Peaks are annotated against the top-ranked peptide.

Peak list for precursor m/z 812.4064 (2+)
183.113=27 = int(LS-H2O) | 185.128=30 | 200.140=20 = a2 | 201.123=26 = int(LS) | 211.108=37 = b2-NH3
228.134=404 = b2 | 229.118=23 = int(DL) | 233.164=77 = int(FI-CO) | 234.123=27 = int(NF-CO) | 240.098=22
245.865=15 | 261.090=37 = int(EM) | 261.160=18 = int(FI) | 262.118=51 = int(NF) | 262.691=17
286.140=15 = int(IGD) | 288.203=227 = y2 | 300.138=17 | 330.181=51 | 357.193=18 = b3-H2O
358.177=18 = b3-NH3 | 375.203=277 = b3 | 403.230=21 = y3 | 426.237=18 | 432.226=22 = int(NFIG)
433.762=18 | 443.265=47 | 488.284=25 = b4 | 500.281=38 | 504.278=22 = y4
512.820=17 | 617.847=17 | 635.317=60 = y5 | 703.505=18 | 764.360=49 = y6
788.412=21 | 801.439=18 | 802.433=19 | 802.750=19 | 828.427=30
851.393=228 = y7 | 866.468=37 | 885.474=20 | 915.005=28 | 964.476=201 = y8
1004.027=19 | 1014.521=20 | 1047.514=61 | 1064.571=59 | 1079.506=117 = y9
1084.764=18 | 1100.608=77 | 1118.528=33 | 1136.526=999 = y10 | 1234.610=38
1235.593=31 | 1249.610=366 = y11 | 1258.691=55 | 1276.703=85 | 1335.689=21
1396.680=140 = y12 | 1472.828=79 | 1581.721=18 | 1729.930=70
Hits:
* LNFIGDLSEMTDLR (99%)
Mods: none
Chemical formula: C70H114N18O24S
Calculated mass: 1622.7974 Da
Error: +0.5 ppm
Explained intensity: 75%
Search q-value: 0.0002
Source protein: Adenylate cyclase (CYR1, P08678)
Residues: 967-980

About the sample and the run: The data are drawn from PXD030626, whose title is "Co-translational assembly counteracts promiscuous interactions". The sample was prepared from Saccharomyces cerevisiae. The sample: material: affinity pull-down eluate. Cleaved with trypsin. Data acquired on Orbitrap Fusion Lumos. These are deconvoluted peaks, so an ion of higher charge, the precursor included, can appear at its 1+ m/z.